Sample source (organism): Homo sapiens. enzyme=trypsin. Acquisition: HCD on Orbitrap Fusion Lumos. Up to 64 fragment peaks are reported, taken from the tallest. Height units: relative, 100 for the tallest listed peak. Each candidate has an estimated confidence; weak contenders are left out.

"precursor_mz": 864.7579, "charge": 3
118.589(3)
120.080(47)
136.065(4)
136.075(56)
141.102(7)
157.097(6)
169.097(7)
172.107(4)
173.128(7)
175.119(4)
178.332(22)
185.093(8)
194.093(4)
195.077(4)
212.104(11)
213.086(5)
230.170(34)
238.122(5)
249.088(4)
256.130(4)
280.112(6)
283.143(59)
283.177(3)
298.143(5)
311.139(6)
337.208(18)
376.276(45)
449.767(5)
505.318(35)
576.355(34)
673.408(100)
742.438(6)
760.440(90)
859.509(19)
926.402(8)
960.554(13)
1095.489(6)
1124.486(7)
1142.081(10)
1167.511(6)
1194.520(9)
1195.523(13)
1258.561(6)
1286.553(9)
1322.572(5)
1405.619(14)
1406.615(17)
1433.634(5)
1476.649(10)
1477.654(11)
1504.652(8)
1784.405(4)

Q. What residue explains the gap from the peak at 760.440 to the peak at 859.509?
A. It works out to 99.069, which fits valine (V) (residue mass 99.068).

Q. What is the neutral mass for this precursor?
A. A neutral mass of 2591.252 Da follows from (m/z − 1.00728) × 3.

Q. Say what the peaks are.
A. immonium F at 120.080, immonium Y at 136.075, internal PA-CO at 141.102, internal SP-CO at 157.097, internal PA at 169.097, internal SP at 185.093, cleaved tag at 230.170, internal SPA at 256.130, a2 at 283.143, b2 at 311.139, y4++ at 337.208, y1 at 376.276, y2 at 505.318, y3 at 576.355, y4 at 673.408, y5 at 760.440, y6 at 859.509, b8 at 926.402, y7 at 960.554, a11 at 1258.561, b11 at 1286.553, a13 at 1476.649, a13 M+1 at 1477.654, b13 at 1504.652

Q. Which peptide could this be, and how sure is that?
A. YFGGTEDRLSC(+57.02)FAQTVSPAEK(+229.16) (very strong, 99%)

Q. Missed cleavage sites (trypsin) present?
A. 1, on the C-terminal side of R8.

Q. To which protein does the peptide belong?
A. Fascin (FSCN1, Q16658), residues 111 to 131.